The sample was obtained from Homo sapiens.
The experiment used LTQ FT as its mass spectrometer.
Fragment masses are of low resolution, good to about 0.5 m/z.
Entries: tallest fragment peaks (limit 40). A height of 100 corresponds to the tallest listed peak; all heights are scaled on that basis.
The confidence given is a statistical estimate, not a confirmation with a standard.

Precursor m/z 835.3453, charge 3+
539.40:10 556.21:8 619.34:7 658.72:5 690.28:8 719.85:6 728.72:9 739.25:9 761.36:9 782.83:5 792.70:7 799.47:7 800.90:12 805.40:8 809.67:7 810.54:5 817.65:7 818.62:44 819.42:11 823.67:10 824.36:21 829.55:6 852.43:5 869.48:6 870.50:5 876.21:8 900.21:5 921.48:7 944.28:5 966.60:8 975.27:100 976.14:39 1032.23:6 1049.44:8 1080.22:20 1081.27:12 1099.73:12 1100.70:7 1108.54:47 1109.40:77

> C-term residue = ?
K, that is, lysine.

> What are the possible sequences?
C[+57.0215]KGPLPTDC[+57.0215]C[+57.0215]HEQC[+57.0215]AAGC[+57.0215]TGPK, 0.99

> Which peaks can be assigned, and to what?
619.34 [y6]; 690.28 [y7]; 761.36 [y8]; 921.48 [y9]; 1049.44 [y10]; 818.62 [y14²⁺]; 876.21 [y15²⁺]; 975.27 [y17²⁺]; 1080.22 [y19²⁺]; 1108.54 [y20²⁺]; 739.25 [y20³⁺]; 556.21 [b5]; 869.48 [b8]; 728.72 [b12²⁺]; 852.43 [b8-NH3]

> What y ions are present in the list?
y6, y7, y8, y9, y10, y14, y15, y17, y19 and y20.